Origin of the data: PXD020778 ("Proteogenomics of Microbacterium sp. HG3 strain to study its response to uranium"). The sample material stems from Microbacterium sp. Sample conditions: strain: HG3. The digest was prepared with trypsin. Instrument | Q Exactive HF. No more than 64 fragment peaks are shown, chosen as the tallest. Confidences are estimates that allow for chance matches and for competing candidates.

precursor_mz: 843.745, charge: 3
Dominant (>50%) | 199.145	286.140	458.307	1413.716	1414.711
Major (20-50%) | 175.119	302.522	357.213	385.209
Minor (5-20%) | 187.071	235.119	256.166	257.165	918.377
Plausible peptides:
#1 VVGEVM[Oxidation]GQYHPHGDSAIYDALVR, good
Modified residues: oxidation on M6 | Formula: C111H169N31O35S | Theoretical neutral mass: 2528.2118 Da | Intensity explained: 91% | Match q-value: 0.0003 | Protein match: DNA gyrase subunit A (gyrA, A0ACD4B600) | Position in protein: 77-99 | Neutral mass: 2528.213 Da | Order not shown by the fragments: V5-H10, P11-D19, A20-V22
Labelled peaks:
m/z 175.119: y1
m/z 458.307: y4
m/z 1413.716: y13
m/z 199.145: b2
m/z 256.166: b3
m/z 385.209: b4
m/z 357.213: a4
m/z 187.071: int GE
m/z 235.119: int HP
m/z 286.140: int VGE
m/z 1414.711: y13 M+1